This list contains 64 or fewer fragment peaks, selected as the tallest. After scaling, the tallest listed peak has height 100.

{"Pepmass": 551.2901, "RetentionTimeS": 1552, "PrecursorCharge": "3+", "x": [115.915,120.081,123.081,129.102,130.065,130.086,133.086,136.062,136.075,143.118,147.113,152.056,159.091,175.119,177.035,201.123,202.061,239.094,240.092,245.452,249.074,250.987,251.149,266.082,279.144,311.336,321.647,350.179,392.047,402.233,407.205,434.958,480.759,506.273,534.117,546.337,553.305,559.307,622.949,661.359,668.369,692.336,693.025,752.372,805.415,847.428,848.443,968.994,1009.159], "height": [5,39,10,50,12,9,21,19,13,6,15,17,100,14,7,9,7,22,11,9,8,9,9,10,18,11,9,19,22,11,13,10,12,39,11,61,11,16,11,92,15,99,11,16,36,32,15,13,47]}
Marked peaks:
147.113 y1 +K
546.337 y5
661.359 y6 +D
847.428 y7 +W
480.759 y8^2 +L
279.144 b2 +[+27.9949]-LH
350.179 b3 +A
407.205 b4 +G
506.273 b5 +V
692.336 b7 +AD
805.415 b8 +L
129.102 y1-H2O
130.086 y1-NH3
559.307 b6-H2O
251.149 a2
159.091 imm(W)
Peptide call: [+27.9949]-LHAGVADLWDSGRVK, 90%
Theoretical neutral mass: 1650.8478 Da
Share of listed intensity explained: 57%
Bonds covered: 9 of 14
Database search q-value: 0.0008
Protein match: alpha-L-rhamnosidase (CCNA_01029, A0A0H3C8G4)
Protein positions: 79-93
Organism: Caulobacter vibrioides
Residues the ladder does not order: L1-H2, A6-D7, S11-V14

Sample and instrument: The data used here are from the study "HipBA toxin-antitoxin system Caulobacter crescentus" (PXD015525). Biological source: Caulobacter vibrioides NA1000. Experimental condition: strain: NA1000; material: cells; genotype: wild type; time: exponential phase; medium: PYE; extract: SCX fraction, IMAC phosphopeptide enrichment. Protein cleavage by trypsin. Tandem mass spectra were obtained on Q Exactive by means of HCD fragmentation.